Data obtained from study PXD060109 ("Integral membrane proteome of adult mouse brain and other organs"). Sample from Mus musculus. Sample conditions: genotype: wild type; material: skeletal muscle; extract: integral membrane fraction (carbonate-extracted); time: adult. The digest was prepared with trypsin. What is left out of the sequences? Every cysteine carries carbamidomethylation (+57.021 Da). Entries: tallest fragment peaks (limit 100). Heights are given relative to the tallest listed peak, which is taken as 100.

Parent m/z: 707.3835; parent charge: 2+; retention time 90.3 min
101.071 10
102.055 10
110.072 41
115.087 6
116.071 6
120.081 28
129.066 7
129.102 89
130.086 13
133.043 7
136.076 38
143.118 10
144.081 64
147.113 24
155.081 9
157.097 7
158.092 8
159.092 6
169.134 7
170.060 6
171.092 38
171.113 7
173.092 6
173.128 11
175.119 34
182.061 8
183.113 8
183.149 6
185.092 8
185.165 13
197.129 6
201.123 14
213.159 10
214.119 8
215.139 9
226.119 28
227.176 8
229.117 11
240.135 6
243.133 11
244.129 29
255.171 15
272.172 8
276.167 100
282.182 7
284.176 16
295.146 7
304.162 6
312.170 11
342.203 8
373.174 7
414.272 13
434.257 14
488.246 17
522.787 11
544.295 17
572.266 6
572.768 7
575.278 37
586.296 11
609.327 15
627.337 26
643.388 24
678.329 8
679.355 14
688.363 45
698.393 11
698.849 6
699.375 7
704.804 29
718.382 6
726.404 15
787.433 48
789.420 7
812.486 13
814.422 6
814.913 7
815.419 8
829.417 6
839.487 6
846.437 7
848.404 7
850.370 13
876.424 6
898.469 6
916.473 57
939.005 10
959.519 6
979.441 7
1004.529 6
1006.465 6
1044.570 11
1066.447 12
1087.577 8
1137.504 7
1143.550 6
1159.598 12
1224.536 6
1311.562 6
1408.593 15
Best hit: (fo)-LIDKEVISPDTR
Estimated probability: 85%
Mods: formylation on the N-terminus; Chemical formula: C61H104N16O22; Precursor mass error: +0.9 ppm; Cleavages seen: 9 of 11; From protein: NADH-cytochrome b5 reductase 3 (Cyb5r3, Q9DCN2); Location: 47-58; Measured neutral mass: 1412.752 Da
Peak labels: 175.119 -> y1 +R | 276.167 -> y2 +T | 488.246 -> y4 +PD | 575.278 -> y5 +S | 688.363 -> y6 +I | 787.433 -> y7 +V | 916.473 -> y8 +E | 1044.570 -> y9 +K | 522.787 -> y9^2+ | 1159.598 -> y10 +D | 255.171 -> b2 +(fo)-LI | 627.337 -> b5 +DKE | 726.404 -> b6 +V | 839.487 -> b7 +I | 158.092 -> y1-17 | 898.469 -> y8-18 | 609.327 -> b5-18 | 227.176 -> a2 | 342.203 -> a3 | 373.174 -> int(DKE) | 102.055 -> E immonium